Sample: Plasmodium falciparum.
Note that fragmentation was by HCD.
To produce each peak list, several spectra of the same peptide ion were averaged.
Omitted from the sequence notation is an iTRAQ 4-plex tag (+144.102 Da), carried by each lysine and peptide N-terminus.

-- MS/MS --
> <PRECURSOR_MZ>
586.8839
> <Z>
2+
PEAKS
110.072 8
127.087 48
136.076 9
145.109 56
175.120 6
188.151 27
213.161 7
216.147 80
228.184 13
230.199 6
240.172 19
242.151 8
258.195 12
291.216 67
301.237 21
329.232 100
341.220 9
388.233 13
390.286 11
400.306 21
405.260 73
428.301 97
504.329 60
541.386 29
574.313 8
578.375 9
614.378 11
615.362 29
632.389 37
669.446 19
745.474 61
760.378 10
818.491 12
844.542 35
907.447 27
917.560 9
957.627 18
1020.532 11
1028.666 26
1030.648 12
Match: AIVLQVNK
Match confidence: 99%
Mods: only the fixed ones
Chemical formula: C48[13C]6H97N13[15N]2O13
Calculated monoisotopic mass: 1171.7532 Da
Backbone bonds with an ion: 7 of 7
Peak assignments:
145.109: tag ion
188.151: a(1)
213.161: int(IV)
216.147: b(1)
242.151: int(LQ)
291.216: y(1)
301.237: a(2)
329.232: b(2)
341.220: int(VLQ)
388.233: y(2)-NH3
400.306: a(3)
405.260: y(2)
428.301: b(3)
504.329: y(3)
541.386: b(4)
578.375: parent-NH3++
614.378: y(4)-H2O
615.362: y(4)-NH3
632.389: y(4)
669.446: b(5)
745.474: y(5)
844.542: y(6)
957.627: y(7)